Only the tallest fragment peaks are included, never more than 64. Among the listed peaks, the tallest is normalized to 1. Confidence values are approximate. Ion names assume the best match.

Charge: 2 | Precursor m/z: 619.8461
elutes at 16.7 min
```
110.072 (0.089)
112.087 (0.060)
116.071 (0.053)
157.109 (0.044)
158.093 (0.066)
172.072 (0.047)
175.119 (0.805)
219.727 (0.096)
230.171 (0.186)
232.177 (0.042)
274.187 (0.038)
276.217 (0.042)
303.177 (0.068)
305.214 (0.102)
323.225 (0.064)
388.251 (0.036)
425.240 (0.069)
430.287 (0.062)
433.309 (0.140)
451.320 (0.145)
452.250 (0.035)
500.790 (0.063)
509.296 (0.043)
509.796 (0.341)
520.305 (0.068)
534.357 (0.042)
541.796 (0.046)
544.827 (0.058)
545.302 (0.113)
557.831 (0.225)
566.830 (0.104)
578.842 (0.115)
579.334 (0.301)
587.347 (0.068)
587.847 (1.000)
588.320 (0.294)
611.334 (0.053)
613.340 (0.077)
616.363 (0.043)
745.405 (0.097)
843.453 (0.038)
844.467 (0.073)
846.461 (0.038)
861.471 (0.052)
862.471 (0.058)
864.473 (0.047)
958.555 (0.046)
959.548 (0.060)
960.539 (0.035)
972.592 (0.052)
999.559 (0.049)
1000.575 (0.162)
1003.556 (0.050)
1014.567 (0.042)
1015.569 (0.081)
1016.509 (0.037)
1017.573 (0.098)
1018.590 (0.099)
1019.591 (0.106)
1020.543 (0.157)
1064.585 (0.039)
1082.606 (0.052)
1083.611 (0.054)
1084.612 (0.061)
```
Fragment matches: 175.119 (y1), 430.287 (y3), 452.250 (b1), 1064.585 (b6), 157.109 (y1-H2O), 158.093 (y1-NH3), 616.363 (b3-CH4SO), 745.405 (b4-CH4SO), 1000.575 (b6-CH4SO), 587.847 (p-CH4SO++), 611.334 (p-NH3++), 112.087 (immonium R-NH3), 305.214 (cleaved tag)
Rank 1: [TMTpro]-M[Oxidation]VEEVRR (confidence 0.85) / anything else (confidence 0.15)
Mods: a TMTpro tag on the N-terminus and oxidation on M1; Calculated monoisotopic mass: 1237.6773 Da; Precursor mass error: +0.2 ppm; Intensity explained: 37%; Bond coverage: 3 of 6; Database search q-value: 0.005; Measured neutral mass: 1237.678 Da; Stretches of unproven order: V2-E4, V5-R6

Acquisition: The origin of the sample is Arabidopsis thaliana. The sample: material: seedlings; medium: MS solid medium. Protease: trypsin. Spectra were acquired by HCD fragmentation; the instrument was Q Exactive HF.